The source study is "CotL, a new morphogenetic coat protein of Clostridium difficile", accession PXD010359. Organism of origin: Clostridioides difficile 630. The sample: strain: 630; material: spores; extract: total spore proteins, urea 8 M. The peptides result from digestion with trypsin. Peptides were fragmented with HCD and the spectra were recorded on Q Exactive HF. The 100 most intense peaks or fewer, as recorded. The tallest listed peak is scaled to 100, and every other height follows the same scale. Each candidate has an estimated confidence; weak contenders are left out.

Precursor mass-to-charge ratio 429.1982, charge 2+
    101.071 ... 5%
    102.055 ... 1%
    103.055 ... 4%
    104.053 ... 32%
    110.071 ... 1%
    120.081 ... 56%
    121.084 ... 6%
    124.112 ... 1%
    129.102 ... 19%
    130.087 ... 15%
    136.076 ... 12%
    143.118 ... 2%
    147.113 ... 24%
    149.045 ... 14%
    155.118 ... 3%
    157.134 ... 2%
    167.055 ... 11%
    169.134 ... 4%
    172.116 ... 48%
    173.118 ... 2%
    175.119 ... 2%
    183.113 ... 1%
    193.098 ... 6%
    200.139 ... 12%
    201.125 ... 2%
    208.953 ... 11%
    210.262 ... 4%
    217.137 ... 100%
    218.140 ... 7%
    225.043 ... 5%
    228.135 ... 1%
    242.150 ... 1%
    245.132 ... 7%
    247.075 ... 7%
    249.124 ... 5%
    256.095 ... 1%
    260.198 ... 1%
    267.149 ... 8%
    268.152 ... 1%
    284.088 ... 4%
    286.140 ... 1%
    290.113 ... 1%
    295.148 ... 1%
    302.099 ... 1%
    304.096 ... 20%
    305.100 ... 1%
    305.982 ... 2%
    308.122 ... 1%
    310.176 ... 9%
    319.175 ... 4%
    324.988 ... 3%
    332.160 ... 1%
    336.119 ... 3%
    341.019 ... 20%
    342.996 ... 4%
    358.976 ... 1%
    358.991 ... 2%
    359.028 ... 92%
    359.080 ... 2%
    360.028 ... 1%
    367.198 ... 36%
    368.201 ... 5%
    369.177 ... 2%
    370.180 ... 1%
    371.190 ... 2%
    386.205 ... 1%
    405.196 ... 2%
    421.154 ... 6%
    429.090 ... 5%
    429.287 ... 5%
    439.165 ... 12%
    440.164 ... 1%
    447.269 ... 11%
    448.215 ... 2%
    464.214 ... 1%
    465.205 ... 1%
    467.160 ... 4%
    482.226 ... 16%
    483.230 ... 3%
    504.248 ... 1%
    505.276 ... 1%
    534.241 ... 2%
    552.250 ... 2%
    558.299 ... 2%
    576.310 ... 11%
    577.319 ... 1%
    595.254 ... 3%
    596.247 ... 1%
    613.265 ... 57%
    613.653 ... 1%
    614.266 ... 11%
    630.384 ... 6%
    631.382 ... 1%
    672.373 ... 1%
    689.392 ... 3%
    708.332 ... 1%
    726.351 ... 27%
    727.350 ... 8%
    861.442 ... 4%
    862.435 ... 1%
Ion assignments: 104.053: M immonium, 129.102: y1-H2O, 130.087: y1-NH3, 136.076: Y immonium, 147.113: y1, 217.137: a2, 218.140: a2+i, 245.132: b2, 247.075: internal-MD, 304.096: internal-MDG, 305.100: internal-MDG+i, 310.176: y2, 336.119: internal-DGY, 367.198: y3, 368.201: y3+i, 464.214: y4-H2O, 467.160: internal-MDGY, 482.226: y4, 483.230: y4+i, 595.254: y5-H2O, 613.265: y5, 614.266: y5+i, 726.351: y6, 727.350: y6+i
Peptide candidates:
  MIMDGYK (99%)
Monoisotopic mass: 856.3823 Da
Intensity explained: 49%
Cleavages seen: 6 of 6
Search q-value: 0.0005
Species: Clostridioides difficile
Precursor neutral mass: 856.382 Da